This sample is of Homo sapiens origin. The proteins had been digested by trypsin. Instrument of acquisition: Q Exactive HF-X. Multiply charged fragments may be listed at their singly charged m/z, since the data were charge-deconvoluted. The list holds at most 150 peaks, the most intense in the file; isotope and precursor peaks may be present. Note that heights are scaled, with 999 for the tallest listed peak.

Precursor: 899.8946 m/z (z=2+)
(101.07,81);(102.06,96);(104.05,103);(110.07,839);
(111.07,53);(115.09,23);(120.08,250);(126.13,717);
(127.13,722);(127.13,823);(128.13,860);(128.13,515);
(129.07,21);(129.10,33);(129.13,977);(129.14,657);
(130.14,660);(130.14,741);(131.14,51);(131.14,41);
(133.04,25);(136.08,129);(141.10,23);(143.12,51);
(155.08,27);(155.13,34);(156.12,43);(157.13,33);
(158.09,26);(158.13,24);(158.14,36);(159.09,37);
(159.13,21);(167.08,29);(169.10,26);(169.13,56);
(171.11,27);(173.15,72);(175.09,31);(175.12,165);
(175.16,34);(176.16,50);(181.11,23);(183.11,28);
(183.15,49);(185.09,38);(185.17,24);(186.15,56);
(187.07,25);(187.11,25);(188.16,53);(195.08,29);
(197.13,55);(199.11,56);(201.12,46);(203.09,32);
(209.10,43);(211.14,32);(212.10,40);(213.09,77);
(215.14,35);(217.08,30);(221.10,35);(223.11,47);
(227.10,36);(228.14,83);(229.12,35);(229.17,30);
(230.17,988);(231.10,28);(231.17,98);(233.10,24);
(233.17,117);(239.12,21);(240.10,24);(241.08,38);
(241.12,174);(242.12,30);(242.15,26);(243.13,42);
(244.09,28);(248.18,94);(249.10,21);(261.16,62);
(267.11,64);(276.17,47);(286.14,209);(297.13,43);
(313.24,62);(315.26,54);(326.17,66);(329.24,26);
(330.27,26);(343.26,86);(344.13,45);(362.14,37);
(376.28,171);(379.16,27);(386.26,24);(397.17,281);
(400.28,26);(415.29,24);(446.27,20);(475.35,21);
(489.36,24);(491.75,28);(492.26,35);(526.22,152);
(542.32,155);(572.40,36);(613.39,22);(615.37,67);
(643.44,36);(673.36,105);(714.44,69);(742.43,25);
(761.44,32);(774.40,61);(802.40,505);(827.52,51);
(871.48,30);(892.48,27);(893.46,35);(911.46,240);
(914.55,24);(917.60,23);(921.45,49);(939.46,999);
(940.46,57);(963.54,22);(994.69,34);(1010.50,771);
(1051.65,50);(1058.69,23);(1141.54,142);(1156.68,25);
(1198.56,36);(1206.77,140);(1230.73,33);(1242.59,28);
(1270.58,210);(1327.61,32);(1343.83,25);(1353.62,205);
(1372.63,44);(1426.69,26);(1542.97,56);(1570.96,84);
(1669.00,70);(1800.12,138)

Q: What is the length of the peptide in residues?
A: Its length is 13 residues.

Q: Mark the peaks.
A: 297.13 [y_2 +MF] | 542.32 [b_3 +[+229.1629]-PSQ] | 673.36 [b_4 +M] | 802.40 [b_5 +E] | 939.46 [b_6 +H] | 1010.50 [b_7 +A] | 1141.54 [b_8 +M] | 1270.58 [b_9 +E] | 921.45 [b_6-H2O] | 1353.62 [b_10-H2O] | 386.26 [a_2] | 774.40 [a_5] | 911.46 [a_6] | 1242.59 [a_9] | 175.09 [internal AM-CO] | 181.11 [internal HA-CO] | 203.09 [internal AM] | 209.10 [internal HA] | 213.09 [internal ET-H2O] | 231.10 [internal ET] | 233.10 [internal TM] | 239.12 [internal EH-CO] | 249.10 [internal EH-H2O] | 267.11 [internal EH] | 344.13 [internal MET-H2O] | 362.14 [internal MET] | 101.07 [Q immonium] | 102.06 [E immonium] | 104.05 [M immonium] | 110.07 [H immonium] | 120.08 [F immonium] | 230.17 [intact tag] | 126.13 [tag reporter] | 127.13 [tag reporter] | 127.13 [tag reporter] | 128.13 [tag reporter] | 128.13 [tag reporter] | 129.13 [tag reporter] | 129.14 [tag reporter] | 130.14 [tag reporter] | 130.14 [tag reporter] | 131.14 [tag reporter] | 131.14 [tag reporter] | 111.07 [H immonium isotope] | 231.17 [intact tag isotope] | 940.46 [b_6 isotope]

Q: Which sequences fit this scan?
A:
1. [+229.1629]-PSQMEHAMETMMF 99%